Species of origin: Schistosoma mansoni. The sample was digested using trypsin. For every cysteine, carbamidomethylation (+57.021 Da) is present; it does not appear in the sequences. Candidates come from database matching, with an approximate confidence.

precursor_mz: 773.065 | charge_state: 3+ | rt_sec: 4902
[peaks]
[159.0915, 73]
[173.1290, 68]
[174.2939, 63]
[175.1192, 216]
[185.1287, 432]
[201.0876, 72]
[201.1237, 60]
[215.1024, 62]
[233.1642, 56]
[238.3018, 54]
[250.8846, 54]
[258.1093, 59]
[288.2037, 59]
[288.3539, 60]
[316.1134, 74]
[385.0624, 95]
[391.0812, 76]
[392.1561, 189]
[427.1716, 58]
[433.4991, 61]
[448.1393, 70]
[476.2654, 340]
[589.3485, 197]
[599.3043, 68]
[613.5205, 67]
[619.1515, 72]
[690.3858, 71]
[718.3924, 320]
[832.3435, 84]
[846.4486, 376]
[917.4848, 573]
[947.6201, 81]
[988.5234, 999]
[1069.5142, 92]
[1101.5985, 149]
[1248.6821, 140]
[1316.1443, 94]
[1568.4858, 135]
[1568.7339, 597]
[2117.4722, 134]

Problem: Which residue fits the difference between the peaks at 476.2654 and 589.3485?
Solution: Spacing 113.0831 -> leucine or isoleucine (L/I), residue mass 113.0841.

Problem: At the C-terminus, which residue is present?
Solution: Arginine [R].

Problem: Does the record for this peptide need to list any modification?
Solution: No modification to report.

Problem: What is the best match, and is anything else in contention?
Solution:
#1 ALVDEAVDANAFIAAQEIGMLR (prob. 99%)

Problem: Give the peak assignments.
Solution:
175.1192 → y1
185.1287 → b2
201.0876 → int(EA)
215.1024 → int(VD)
258.1093 → int(QE)
288.2037 → y2
316.1134 → int(DEA)
476.2654 → y4
589.3485 → y5
599.3043 → b6
718.3924 → y6
846.4486 → y7
917.4848 → y8
988.5234 → y9
1069.5142 → b11
1101.5985 → y10
1248.6821 → y11

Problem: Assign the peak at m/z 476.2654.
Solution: The peak at m/z 476.2654 comes from y4, that is, the last 4 residues (GMLR), charge 1+.